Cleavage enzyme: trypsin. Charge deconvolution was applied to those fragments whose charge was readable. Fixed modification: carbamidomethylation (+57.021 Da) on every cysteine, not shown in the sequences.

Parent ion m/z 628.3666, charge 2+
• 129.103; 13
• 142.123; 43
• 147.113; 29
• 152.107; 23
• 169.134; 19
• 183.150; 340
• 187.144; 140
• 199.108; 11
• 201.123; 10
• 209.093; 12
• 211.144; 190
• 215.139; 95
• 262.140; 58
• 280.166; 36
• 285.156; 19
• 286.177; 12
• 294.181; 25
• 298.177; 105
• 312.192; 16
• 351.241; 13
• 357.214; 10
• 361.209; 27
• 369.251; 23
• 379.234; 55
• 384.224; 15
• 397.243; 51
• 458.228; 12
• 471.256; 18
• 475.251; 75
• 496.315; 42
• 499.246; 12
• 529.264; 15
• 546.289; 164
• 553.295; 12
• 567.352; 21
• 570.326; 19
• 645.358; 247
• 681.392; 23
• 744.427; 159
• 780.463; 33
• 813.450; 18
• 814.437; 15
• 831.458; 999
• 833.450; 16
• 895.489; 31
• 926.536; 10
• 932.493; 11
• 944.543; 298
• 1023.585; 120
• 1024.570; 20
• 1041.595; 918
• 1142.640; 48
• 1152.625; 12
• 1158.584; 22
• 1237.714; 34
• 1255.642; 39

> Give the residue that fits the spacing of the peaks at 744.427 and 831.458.
Observed 87.031, residue mass 87.032, matched to serine (S).

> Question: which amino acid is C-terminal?
Lysine (K).

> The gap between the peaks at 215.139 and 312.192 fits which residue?
The gap amounts to 97.053; the matching residue is proline (P) at residue mass 97.053.

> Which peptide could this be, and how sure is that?
1) LTPLSVVANVDK (secure)

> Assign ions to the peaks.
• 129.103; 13 [y(1)-18]
• 142.123; 43 [unassigned]
• 147.113; 29 [y(1)]
• 152.107; 23 [unassigned]
• 169.134; 19 [unassigned]
• 183.150; 340 [int. PL-28]
• 187.144; 140 [a(2)]
• 199.108; 11 [int. TP]
• 201.123; 10 [int. LS]
• 209.093; 12 [unassigned]
• 211.144; 190 [int. PL]
• 215.139; 95 [b(2)]
• 262.140; 58 [y(2)]
• 280.166; 36 [int. PLS-18]
• 285.156; 19 [int. VAN]
• 286.177; 12 [int. SVV]
• 294.181; 25 [b(3)-18]
• 298.177; 105 [int. PLS]
• 312.192; 16 [b(3)]
• 351.241; 13 [unassigned]
• 357.214; 10 [int. SVVA]
• 361.209; 27 [y(3)]
• 369.251; 23 [unassigned]
• 379.234; 55 [unassigned]
• 384.224; 15 [int. VVAN]
• 397.243; 51 [int. PLSV]
• 458.228; 12 [y(4)-17]
• 471.256; 18 [unassigned]
• 475.251; 75 [y(4)]
• 496.315; 42 [int. PLSVV]
• 499.246; 12 [unassigned]
• 529.264; 15 [y(5)-17]
• 546.289; 164 [y(5)]
• 553.295; 12 [unassigned]
• 567.352; 21 [int. PLSVVA]
• 570.326; 19 [unassigned]
• 645.358; 247 [y(6)]
• 681.392; 23 [unassigned]
• 744.427; 159 [y(7)]
• 780.463; 33 [unassigned]
• 813.450; 18 [y(8)-18]
• 814.437; 15 [y(8)-17]
• 831.458; 999 [y(8)]
• 833.450; 16 [unassigned]
• 895.489; 31 [unassigned]
• 926.536; 10 [y(9)-18]
• 932.493; 11 [unassigned]
• 944.543; 298 [y(9)]
• 1023.585; 120 [y(10)-18]
• 1024.570; 20 [y(10)-17]
• 1041.595; 918 [y(10)]
• 1142.640; 48 [y(11)]
• 1152.625; 12 [unassigned]
• 1158.584; 22 [unassigned]
• 1237.714; 34 [unassigned]
• 1255.642; 39 [unassigned]

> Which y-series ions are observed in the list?
y1, y2, y3, y4, y5, y6, y7, y8, y9, y10 and y11.

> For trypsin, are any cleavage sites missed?
None.